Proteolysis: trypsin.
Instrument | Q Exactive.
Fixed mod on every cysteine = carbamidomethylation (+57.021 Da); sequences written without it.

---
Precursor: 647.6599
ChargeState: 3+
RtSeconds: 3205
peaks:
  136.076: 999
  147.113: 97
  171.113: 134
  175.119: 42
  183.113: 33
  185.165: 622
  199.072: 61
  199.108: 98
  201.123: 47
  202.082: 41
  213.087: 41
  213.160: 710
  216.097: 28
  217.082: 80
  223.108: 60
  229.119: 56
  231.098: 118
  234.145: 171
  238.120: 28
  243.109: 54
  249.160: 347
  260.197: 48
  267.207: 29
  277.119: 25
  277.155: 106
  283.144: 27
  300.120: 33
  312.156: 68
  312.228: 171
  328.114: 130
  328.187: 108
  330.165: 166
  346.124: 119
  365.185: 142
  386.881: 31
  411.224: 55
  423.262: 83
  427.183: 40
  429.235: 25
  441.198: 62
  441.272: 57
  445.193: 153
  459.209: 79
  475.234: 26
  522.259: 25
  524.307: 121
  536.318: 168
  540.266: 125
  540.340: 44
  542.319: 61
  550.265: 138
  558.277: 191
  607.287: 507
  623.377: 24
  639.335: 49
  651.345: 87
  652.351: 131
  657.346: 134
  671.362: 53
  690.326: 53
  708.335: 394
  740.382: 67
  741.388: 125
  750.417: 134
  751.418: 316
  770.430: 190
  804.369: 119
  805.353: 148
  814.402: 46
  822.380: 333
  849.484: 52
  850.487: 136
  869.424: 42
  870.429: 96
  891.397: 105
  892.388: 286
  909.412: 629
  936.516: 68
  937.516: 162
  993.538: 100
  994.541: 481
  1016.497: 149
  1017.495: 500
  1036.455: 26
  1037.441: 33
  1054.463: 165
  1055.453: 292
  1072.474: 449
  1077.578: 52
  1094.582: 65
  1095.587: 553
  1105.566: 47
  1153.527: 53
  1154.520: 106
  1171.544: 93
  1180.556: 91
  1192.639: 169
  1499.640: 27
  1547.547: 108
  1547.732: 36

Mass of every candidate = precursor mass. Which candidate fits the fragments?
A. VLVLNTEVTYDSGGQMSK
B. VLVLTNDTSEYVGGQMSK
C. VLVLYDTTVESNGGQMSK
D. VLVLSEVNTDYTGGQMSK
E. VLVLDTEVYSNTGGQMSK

Result: E, VLVLDTEVYSNTGGQMSK. Matches among the b and y ions: 7 for A, 8 for B, 8 for C, 8 for D and 14 for E.

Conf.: high, 99%
Ion assignments: 147.113: y1 +K, 234.145: y2 +S, 365.185: y3 +M, 550.265: y5 +GQ, 607.287: y6 +G, 708.335: y7 +T, 822.380: y8 +N, 909.412: y9 +S, 1072.474: y10 +Y, 1171.544: y11 +V, 213.160: b2 +VL, 312.228: b3 +V, 540.340: b5 +LD, 770.430: b7 +TE, 475.234: y4-18, 238.120: y4-18^2, 690.326: y7-18, 804.369: y8-18, 805.353: y8-17, 891.397: y9-18, 892.388: y9-17, 1054.463: y10-18, 1055.453: y10-17, 1153.527: y11-18, 1154.520: y11-17, 1499.640: y14-17, 623.377: b6-18, 185.165: a2, 199.072: internal DT-18, 201.123: internal LD-28, 202.082: internal SN, 213.087: internal TE-18, 216.097: internal NT, 217.082: internal DT, 229.119: internal LD, 231.098: internal TE, 243.109: internal GGQ, 312.156: internal LDT-18, 328.114: internal DTE-18, 328.187: internal VLD, 330.165: internal LDT, 346.124: internal DTE, 429.235: internal VLDT, 441.272: internal LVLD, 445.193: internal DTEV, 459.209: internal LDTE, 136.076: imm. Y
Probable second peptide in the scan: LYFESETYLK (2+), giving 260.197: y2, 277.155: b2, 423.262: y3, 524.307: y4, 740.382: y6, 869.424: y7, 1016.497: y8